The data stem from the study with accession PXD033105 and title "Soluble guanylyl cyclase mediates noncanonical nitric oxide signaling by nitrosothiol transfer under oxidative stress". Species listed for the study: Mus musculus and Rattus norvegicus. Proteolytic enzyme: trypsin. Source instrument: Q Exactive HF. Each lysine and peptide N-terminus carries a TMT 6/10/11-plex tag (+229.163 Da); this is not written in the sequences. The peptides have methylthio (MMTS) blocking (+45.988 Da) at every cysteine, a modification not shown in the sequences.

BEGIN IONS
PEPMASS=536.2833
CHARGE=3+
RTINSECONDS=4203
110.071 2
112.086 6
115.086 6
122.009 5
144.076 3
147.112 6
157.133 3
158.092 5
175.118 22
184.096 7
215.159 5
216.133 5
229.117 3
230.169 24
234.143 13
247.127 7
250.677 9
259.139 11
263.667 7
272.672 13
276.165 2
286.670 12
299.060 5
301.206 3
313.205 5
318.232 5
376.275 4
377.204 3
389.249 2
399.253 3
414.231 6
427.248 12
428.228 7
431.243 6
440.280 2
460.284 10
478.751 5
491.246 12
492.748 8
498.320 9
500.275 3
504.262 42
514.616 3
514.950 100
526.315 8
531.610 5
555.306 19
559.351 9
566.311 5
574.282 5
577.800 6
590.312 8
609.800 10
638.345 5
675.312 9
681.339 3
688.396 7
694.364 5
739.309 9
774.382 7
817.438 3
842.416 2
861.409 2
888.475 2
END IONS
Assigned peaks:
175.118	y(1) +R
276.165	y(2) +T
389.249	y(3) +I
460.284	y(4) +A
559.351	y(5) +V
688.396	y(6) +E
817.438	y(7) +E
888.475	y(8) +A
301.206	b(1) +A
286.670	b(3)++ +RD
574.282	b(8)++
609.800	b(9)++ +A
158.092	y(1)-NH3
259.139	y(2)-NH3
440.280	b(2)-NH3
555.306	b(3)-NH3
514.950	precursor-CH4SO+++
112.086	immonium R-NH3
230.169	cleaved tag
Sequence: ARDM[+15.9949]AEEVAITR
P(correct): 99%
Mods: oxidation on M4
Explained intensity: 46%
Bonds covered: 10 of 11
Observed mass: 1605.828 Da